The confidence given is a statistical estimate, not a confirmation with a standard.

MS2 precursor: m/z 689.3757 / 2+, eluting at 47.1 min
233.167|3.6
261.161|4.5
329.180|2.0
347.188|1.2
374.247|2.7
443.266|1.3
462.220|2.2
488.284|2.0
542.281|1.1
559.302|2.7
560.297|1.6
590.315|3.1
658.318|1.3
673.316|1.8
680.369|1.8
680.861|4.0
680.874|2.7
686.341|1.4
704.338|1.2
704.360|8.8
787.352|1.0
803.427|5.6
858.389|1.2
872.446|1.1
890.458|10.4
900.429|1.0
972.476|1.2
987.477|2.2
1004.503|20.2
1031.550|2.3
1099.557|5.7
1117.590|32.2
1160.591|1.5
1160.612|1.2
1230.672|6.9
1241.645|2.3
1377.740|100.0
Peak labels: 347.19 = y3; 462.22 = y4; 590.32 = y5; 704.36 = y6; 803.43 = y7; 890.46 = y8; 1004.50 = y9; 1117.59 = y10; 559.30 = y10++; 1230.67 = y11; 261.16 = b2; 374.25 = b3; 488.28 = b4; 1031.55 = b9; 1160.59 = b10; 329.18 = y3-H2O; 686.34 = y6-H2O; 872.45 = y8-H2O; 987.48 = y9-NH3; 1099.56 = y10-H2O; 233.17 = a2; 680.37 = precursor-H2O++; 680.86 = precursor-NH3++; 1377.74 = precursor; 680.87 = precursor-H2O++ iso1
Candidates: {"FLLNSVNKDEAK": "99%"}
Modified residues: none
Precursor mass error: +5.0 ppm
Intensity explained: 93%
Order not fixed by the main ion series: A11-K12

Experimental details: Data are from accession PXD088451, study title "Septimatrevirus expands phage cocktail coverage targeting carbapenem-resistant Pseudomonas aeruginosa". The peptides come from proteins digested with trypsin. Mass spectrometer: timsTOF HT.